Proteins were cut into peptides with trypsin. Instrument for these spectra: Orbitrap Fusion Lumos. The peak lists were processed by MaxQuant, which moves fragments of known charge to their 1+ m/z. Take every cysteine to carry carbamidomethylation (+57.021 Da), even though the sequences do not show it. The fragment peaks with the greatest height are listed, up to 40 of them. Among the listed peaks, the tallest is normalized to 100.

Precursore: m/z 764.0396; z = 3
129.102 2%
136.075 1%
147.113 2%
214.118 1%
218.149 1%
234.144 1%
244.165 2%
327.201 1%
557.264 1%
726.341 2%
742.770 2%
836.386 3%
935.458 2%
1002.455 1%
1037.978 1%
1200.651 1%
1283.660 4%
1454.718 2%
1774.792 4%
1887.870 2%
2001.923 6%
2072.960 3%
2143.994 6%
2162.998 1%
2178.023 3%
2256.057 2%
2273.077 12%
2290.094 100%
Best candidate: ADDIQIRDADT[Formyl]LQELTETSK
Est. probability: 30%
Ions assigned: 129.102 = y1-H2O, 147.113 = y1, 234.144 = y2, 557.264 = b10++, 935.458 = y8, 2143.994 = b19, 2290.094 = p